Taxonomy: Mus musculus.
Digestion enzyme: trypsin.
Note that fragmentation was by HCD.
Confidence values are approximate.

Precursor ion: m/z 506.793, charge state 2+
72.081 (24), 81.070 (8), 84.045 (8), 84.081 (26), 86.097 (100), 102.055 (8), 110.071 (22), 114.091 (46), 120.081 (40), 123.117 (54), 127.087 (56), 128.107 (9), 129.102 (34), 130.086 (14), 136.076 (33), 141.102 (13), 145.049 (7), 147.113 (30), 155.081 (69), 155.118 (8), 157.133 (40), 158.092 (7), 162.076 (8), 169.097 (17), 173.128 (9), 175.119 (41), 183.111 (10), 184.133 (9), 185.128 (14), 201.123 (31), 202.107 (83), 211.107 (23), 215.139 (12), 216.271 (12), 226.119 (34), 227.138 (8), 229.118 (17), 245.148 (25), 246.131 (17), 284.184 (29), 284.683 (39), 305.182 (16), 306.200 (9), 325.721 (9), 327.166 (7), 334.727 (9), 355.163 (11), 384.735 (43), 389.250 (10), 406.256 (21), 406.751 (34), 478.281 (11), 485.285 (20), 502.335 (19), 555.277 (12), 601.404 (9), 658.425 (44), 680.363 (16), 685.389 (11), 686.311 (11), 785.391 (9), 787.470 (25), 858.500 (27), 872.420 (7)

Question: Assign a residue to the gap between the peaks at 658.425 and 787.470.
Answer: The residue matching the gap of 129.045 is glutamate (E), residue mass 129.043.

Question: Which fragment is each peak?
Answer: immonium V 72.081; immonium E-H2O 84.045; immonium L/I 86.097; immonium E 102.055; a(2) 127.087; b(2) 155.081; y(1)-NH3 158.092; y(1) 175.119; b(3) 226.119; a(4) 327.166; b(4) 355.163; y(3) 389.250; y(9)++ 478.281; y(4) 502.335; y(5) 601.404; y(6) 658.425; y(7) 787.470; y(8) 858.500

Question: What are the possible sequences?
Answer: GPAEGVLTLR
Match probability: 99%
Also possible: nothing close

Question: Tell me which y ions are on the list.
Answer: y1, y3, y4, y5, y6, y7, y8 and y9.

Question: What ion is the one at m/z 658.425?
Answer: m/z 658.425 corresponds to y(6), i.e. the last 6 residues (GVLTLR), charge 1+.

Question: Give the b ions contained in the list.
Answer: b2, b3 and b4.

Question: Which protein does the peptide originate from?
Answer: Epidermal growth factor receptor kinase substrate 8-like protein 2 (Eps8l2, Q99K30), residues 299 to 308.